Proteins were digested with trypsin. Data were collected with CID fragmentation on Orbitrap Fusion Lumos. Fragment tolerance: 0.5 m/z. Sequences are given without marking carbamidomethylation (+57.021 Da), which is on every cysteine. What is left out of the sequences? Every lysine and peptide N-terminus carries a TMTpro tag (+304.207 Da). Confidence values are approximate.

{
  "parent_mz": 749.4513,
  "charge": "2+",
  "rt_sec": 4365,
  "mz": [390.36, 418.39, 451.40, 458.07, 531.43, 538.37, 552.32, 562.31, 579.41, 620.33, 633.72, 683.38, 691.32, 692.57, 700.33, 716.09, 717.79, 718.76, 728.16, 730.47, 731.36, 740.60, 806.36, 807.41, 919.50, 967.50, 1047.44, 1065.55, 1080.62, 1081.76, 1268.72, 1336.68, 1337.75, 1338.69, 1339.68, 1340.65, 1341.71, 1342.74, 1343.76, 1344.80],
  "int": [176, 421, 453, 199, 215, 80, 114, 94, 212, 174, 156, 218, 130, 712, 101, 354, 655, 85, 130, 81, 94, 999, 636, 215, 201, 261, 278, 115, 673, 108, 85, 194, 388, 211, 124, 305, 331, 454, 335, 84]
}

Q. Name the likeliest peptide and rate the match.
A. ILCDIQK, 0.99

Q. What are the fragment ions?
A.
prec-H2O++ 740.60
y3 692.57
y6 1080.62
b4 806.36
y1 451.40
b1 418.39
b6 1047.44
y5 967.50
b2 531.43
y2 579.41
b5 919.50
a1 390.36
b3 691.32
y6 iso1 1081.76
y2-NH3 562.31

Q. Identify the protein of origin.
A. Kinetochore-associated protein 1 (KNTC1, P50748), residues 965 to 971.

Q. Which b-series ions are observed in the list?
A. b1, b2, b3, b4, b5 and b6.

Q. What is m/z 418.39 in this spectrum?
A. m/z 418.39 corresponds to b1, i.e. the first residue (I), charge 1+.

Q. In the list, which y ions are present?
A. y1, y2, y3, y5 and y6.